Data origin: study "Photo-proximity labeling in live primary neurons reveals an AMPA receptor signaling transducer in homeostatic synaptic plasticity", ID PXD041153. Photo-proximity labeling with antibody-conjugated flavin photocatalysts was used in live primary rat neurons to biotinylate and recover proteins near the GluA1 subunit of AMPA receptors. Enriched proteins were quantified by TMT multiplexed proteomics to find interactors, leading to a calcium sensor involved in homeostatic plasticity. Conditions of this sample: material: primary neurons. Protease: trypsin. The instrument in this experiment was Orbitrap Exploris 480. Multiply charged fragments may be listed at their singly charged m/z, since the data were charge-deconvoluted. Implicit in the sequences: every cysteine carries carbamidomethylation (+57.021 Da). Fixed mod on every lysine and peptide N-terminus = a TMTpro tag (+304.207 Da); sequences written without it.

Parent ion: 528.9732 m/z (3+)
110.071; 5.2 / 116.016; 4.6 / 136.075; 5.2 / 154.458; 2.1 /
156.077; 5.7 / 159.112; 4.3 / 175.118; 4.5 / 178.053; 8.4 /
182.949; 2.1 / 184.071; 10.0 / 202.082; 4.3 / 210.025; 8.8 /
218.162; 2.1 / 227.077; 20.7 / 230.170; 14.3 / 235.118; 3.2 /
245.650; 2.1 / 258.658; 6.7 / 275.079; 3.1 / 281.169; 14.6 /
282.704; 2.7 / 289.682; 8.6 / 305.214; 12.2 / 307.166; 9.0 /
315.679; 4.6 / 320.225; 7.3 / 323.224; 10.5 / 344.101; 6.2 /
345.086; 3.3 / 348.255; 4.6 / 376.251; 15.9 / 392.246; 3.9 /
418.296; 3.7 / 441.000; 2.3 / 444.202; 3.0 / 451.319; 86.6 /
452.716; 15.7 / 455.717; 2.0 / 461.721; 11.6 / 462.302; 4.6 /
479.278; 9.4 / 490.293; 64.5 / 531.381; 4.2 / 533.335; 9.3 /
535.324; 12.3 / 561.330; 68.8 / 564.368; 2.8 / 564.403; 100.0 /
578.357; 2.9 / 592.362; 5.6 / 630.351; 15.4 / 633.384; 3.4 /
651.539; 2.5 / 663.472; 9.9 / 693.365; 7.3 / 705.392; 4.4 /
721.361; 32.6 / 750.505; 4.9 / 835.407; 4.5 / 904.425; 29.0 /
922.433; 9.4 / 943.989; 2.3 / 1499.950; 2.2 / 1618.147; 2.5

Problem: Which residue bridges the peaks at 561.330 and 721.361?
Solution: Difference 160.031, in line with cysteine (C) with carbamidomethylation (residue mass 160.031).

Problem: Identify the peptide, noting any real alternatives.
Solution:
1. ANACNSVIK (99%)

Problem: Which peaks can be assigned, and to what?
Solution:
- NS-H2O internal, 184.071
- NS internal, 202.082
- CN internal, 275.079
- y2++, 282.704
- tag ion, 305.214
- a1, 348.255
- b1, 376.251
- y1, 451.319
- a2, 462.302
- b2, 490.293
- a3, 533.335
- b3, 561.330
- y2, 564.403
- y3, 663.472
- a4, 693.365
- b4, 721.361
- y4, 750.505
- b5, 835.407
- b6-H2O, 904.425
- b6, 922.433

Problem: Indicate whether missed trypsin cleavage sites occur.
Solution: There are none.